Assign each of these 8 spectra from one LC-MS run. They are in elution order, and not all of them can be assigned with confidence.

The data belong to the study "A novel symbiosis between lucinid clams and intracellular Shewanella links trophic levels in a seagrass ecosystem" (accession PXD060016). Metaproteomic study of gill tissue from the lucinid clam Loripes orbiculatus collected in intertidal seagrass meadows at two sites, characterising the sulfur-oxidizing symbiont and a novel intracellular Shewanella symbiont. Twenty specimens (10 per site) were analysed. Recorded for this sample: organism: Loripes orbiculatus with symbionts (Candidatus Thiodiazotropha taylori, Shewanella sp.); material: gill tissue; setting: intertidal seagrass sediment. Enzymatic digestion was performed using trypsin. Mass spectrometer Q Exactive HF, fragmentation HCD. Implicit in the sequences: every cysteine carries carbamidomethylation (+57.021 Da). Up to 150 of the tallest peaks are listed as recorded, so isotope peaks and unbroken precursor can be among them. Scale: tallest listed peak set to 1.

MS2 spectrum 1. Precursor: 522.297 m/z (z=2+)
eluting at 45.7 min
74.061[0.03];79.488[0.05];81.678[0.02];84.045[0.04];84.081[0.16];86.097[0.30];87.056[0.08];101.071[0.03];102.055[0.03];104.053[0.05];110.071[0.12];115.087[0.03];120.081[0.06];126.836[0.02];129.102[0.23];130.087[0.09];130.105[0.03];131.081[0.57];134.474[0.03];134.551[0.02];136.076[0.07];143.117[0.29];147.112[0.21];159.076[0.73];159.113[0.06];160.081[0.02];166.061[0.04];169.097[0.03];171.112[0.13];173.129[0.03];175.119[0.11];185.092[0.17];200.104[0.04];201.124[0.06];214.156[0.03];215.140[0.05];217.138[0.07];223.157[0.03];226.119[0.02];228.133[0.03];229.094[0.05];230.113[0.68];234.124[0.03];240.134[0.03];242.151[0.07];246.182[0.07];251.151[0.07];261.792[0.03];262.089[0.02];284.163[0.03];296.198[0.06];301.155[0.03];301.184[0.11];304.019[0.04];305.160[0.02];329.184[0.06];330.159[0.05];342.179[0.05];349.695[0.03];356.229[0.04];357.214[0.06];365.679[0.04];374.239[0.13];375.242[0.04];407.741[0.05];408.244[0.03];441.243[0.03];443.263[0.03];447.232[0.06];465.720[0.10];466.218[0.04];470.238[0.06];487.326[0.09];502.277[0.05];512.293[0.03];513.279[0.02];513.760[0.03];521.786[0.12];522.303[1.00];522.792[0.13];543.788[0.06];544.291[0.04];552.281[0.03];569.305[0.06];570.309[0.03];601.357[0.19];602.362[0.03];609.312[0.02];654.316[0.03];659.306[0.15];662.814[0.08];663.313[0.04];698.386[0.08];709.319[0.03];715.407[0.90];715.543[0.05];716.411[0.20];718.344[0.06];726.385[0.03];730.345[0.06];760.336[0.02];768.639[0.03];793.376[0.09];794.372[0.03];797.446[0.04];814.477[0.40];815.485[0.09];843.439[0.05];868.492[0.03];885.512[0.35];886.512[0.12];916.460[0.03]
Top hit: SAAVNNIQVK - high, 98%
Molecular formula: C44H78N14O15
Peaks accounted for: 84.045 (Imm-Q-17) | 84.081 (Imm-K-17) | 86.097 (Imm-L/I) | 87.056 (Imm-N) | 101.071 (Imm-Q) | 129.102 (y1-18) | 130.087 (y1-17) | 130.105 (y1-18 isotope) | 131.081 (a2) | 143.117 (int AV-28) | 147.112 (y1) | 159.076 (b2) | 160.081 (b2 isotope) | 171.112 (int AV) | 214.156 (int IQ-28) | 228.133 (int NI) | 229.094 (int NN) | 230.113 (b3) | 242.151 (int IQ) | 246.182 (y2) | 301.184 (y5(2+)) | 329.184 (b4) | 349.695 (y6-17(2+)) | 356.229 (y3-18) | 357.214 (y3-17) | 374.239 (y3) | 375.242 (y3 isotope) | 407.741 (y7(2+)) | 408.244 (y7(2+) isotope) | 441.243 (int VNNI) | 443.263 (y8(2+)) | 470.238 (int NNIQ) | 487.326 (y4) | 601.357 (y5) | 602.362 (y5 isotope) | 698.386 (y6-17) | 715.407 (y6) | 716.411 (y6 isotope) | 797.446 (y7-17) | 814.477 (y7) | 815.485 (y7 isotope) | 868.492 (y8-17) | 885.512 (y8) | 886.512 (y8 isotope)

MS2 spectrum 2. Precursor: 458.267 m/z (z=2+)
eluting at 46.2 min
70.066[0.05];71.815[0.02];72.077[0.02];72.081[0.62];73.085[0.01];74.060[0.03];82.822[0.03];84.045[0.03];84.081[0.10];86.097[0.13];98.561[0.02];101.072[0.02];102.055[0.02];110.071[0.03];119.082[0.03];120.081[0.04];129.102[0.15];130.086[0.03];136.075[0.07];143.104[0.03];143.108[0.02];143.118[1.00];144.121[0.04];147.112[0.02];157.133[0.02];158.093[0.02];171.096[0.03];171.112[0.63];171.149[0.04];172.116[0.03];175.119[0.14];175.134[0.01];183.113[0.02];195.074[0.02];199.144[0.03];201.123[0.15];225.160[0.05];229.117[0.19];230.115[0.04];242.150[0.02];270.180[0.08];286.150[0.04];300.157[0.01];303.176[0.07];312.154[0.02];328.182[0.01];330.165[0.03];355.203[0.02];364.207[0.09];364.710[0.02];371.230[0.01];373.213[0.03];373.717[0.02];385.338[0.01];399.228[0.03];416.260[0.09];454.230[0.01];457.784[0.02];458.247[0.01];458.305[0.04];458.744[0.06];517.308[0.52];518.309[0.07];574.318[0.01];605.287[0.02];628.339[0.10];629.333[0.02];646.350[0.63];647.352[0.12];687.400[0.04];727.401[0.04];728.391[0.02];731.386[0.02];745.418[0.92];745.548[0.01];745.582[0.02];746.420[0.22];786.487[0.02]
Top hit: AVVETIQR - fairly high, 95%
Molecular formula: C39H70N12O13
Peaks accounted for: 72.081 (Imm-V) | 73.085 (Imm-V isotope) | 74.060 (Imm-T) | 84.045 (Imm-E-18) | 86.097 (Imm-L/I) | 101.072 (Imm-Q) | 102.055 (Imm-E) | 143.118 (a2) | 144.121 (a2 isotope) | 158.093 (y1-17) | 171.112 (b2) | 171.149 (int VV-28) | 172.116 (b2 isotope) | 175.119 (y1) | 199.144 (int VV) | 201.123 (int VE-28) | 229.117 (int VE) | 242.150 (int IQ) | 270.180 (b3) | 286.150 (y2-17) | 303.176 (y2) | 312.154 (int VET-18) | 330.165 (int VET) | 364.207 (y6-18(2+)) | 364.710 (y6-18(2+) isotope) | 373.213 (y6(2+)) | 373.717 (y6(2+) isotope) | 416.260 (y3) | 517.308 (y4) | 518.309 (y4 isotope) | 628.339 (y5-18) | 646.350 (y5) | 647.352 (y5 isotope) | 727.401 (y6-18) | 728.391 (y6-17) | 745.418 (y6) | 746.420 (y6 isotope)

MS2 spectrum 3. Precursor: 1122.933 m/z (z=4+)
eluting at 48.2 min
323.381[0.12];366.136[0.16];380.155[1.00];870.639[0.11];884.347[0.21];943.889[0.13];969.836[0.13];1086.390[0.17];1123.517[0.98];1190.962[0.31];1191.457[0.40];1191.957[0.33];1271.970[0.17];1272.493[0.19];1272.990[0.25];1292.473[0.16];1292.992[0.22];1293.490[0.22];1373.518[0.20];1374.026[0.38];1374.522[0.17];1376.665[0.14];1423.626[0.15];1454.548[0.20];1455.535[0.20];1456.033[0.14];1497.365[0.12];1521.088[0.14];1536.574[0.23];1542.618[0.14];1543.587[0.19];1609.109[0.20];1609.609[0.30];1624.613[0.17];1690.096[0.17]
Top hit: unidentified

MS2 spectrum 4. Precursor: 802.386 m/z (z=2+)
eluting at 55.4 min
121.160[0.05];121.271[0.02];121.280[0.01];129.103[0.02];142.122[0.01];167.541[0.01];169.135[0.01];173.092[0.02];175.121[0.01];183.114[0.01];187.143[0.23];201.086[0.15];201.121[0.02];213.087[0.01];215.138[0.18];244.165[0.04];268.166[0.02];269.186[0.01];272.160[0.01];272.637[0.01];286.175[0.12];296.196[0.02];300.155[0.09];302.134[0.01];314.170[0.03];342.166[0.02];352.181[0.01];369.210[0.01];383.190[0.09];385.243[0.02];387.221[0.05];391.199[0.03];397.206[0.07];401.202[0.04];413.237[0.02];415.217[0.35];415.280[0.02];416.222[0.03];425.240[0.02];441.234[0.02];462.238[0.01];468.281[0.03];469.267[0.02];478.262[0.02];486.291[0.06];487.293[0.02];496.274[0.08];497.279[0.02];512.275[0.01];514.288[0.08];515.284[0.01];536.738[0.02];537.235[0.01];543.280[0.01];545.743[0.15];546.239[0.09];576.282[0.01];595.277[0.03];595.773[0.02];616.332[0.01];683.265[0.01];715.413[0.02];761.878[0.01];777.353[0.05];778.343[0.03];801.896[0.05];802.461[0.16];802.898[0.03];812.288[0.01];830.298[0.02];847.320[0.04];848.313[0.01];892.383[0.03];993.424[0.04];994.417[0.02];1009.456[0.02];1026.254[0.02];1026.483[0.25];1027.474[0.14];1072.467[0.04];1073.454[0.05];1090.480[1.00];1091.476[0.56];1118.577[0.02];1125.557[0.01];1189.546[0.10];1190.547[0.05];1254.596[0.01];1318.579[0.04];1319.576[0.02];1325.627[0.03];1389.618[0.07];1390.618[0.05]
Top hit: not identified

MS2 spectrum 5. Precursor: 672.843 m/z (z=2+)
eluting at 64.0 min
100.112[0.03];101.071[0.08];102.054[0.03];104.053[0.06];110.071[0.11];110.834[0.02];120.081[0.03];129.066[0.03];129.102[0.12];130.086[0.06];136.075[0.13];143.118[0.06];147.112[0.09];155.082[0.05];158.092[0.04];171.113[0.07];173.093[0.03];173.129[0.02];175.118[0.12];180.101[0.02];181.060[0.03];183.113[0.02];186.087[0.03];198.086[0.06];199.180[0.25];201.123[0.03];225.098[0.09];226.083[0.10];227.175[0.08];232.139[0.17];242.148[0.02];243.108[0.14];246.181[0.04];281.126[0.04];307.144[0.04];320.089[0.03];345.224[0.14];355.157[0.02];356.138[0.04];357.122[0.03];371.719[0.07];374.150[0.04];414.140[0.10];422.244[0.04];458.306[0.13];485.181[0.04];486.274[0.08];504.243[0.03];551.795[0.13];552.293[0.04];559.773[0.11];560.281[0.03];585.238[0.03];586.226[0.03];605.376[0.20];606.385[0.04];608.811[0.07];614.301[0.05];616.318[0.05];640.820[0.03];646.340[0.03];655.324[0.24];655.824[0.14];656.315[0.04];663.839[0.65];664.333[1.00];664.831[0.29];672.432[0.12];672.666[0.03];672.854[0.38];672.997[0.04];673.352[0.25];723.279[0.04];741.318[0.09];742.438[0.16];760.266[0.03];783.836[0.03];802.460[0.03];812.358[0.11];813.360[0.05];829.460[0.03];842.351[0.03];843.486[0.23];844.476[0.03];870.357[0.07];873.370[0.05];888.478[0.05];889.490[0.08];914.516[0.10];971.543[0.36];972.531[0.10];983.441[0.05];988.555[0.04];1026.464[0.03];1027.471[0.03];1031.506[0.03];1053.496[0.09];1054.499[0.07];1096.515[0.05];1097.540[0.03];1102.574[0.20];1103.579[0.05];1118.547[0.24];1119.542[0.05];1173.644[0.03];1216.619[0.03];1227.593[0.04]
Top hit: QNMGATHFIIGR - fairly high, 90%
Molecular formula: C58H93N19O16S
Peaks accounted for: 101.071 (a1) | 104.053 (Imm-M) | 110.071 (Imm-H) | 120.081 (Imm-F) | 129.066 (int GA) | 143.118 (int IG-28) | 155.082 (int AT-18) | 158.092 (y1-17) | 171.113 (int IG) | 173.093 (int AT) | 175.118 (y1) | 199.180 (int II-28) | 225.098 (b2-18) | 226.083 (b2-17) | 227.175 (int II) | 232.139 (y2) | 243.108 (b2) | 345.224 (y3) | 356.138 (b3-18) | 357.122 (b3-17) | 371.719 (y6(2+)) | 374.150 (b3) | 414.140 (b4-17) | 422.244 (y7(2+)) | 458.306 (y4) | 485.181 (b5-17) | 486.274 (y9(2+)) | 551.795 (y10(2+)) | 552.293 (y10(2+) isotope) | 585.238 (b6-18) | 586.226 (b6-17) | 605.376 (y5) | 606.385 (y5 isotope) | 608.811 (y11(2+)) | 663.839 (precursor-18(2+)) | 664.333 (precursor-17(2+)) | 664.831 (precursor-17(2+) isotope) | 723.279 (b7-17) | 742.438 (y6) | 843.486 (y7) | 870.357 (b8-17) | 914.516 (y8) | 971.543 (y9) | 983.441 (b9-17) | 1096.515 (b10-17) | 1102.574 (y10) | 1103.579 (y10 isotope) | 1216.619 (y11)

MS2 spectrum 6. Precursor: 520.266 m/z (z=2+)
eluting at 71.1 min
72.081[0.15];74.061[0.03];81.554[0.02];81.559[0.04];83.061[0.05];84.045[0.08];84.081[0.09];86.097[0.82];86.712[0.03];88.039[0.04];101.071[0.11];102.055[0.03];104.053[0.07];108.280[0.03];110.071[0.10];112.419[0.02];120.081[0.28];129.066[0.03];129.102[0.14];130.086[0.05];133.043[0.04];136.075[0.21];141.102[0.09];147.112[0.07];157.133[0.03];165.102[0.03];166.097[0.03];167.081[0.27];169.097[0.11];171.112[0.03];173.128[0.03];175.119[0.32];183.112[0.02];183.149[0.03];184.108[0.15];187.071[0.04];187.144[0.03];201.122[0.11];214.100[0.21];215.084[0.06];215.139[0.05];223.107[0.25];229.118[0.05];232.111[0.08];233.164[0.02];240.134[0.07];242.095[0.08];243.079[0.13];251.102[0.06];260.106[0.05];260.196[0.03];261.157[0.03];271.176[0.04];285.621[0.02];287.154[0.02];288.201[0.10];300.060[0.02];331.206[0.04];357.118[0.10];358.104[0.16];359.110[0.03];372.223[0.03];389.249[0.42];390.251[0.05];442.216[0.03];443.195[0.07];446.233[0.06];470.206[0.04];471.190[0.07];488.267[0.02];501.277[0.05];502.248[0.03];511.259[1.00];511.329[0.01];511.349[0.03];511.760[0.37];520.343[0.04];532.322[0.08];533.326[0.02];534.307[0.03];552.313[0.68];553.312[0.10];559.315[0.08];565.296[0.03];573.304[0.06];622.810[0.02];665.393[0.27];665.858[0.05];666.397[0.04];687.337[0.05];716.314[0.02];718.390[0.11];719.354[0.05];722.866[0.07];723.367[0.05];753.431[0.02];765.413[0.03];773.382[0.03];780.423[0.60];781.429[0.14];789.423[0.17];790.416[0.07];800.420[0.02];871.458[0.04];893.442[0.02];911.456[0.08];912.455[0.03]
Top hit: QMDLYTIR - high, 99%
Molecular formula: C45H74N12O14S
Peaks accounted for: 74.061 (Imm-T) | 84.045 (Imm-Q-17) | 86.097 (Imm-L/I) | 88.039 (Imm-D) | 101.071 (a1) | 104.053 (Imm-M) | 136.075 (Imm-Y) | 175.119 (y1) | 187.144 (int TI-28) | 201.122 (int DL-28) | 215.139 (int TI) | 229.118 (int DL) | 232.111 (a2) | 242.095 (b2-18) | 243.079 (b2-17) | 260.106 (b2) | 271.176 (y2-17) | 288.201 (y2) | 357.118 (b3-18) | 358.104 (b3-17) | 359.110 (b3-17 isotope) | 372.223 (y3-17) | 389.249 (y3) | 390.251 (y3 isotope) | 470.206 (b4-18) | 471.190 (b4-17) | 511.259 (precursor-18(2+)) | 511.760 (precursor-18(2+) isotope) | 534.307 (y4-18) | 552.313 (y4) | 553.312 (y4 isotope) | 665.393 (y5) | 666.397 (y5 isotope) | 780.423 (y6) | 781.429 (y6 isotope) | 911.456 (y7) | 912.455 (y7 isotope)

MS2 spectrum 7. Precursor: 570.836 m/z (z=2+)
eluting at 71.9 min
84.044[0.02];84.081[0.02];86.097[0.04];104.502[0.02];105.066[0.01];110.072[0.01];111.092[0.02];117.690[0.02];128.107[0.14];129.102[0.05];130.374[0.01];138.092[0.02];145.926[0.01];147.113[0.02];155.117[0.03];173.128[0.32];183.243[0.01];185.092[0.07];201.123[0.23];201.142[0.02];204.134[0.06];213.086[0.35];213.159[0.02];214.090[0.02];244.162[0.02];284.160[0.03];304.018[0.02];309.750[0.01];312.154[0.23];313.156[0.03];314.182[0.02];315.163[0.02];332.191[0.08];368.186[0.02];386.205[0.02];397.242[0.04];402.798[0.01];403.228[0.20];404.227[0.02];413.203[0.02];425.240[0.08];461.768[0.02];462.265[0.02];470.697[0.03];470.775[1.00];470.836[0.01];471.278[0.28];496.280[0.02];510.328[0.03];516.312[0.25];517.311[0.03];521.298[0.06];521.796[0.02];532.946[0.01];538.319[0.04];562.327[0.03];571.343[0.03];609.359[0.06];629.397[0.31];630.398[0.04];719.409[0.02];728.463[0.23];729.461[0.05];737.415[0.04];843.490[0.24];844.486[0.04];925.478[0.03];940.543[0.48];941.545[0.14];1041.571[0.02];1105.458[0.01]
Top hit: unidentified

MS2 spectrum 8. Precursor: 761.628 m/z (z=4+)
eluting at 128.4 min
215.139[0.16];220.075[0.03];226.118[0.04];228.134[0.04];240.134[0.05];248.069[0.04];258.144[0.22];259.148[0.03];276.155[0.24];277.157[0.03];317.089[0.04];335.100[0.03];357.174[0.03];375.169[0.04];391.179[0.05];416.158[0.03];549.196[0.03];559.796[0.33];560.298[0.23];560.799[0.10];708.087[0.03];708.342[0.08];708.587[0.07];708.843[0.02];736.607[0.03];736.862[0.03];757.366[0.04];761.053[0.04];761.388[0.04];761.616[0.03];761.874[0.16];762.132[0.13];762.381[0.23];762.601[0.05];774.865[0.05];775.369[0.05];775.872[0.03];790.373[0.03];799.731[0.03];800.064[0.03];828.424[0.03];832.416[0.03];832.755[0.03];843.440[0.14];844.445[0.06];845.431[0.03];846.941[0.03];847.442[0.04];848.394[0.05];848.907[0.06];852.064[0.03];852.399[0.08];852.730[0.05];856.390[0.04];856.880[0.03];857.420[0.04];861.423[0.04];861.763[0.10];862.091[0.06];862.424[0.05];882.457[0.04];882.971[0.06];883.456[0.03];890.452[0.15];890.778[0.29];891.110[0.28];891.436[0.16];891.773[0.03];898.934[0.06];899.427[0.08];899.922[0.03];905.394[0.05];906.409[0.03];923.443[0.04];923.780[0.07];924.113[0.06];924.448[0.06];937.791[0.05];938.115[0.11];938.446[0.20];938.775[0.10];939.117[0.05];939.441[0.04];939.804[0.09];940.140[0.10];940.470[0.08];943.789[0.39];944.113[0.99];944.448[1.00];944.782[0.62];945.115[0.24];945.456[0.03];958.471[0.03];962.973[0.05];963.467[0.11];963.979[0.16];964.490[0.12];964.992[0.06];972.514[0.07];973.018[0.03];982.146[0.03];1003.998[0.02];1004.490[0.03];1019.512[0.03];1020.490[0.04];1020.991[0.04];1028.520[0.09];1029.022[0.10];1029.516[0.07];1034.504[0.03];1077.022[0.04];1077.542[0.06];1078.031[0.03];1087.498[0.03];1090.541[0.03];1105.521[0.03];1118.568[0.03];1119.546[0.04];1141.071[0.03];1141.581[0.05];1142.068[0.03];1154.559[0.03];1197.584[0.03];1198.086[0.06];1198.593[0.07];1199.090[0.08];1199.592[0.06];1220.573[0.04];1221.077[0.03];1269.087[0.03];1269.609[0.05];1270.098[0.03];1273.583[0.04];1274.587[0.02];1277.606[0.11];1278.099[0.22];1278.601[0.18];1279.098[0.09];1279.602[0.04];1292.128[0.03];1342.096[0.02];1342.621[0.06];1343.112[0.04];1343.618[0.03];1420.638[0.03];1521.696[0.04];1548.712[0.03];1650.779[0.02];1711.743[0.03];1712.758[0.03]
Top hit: no reliable match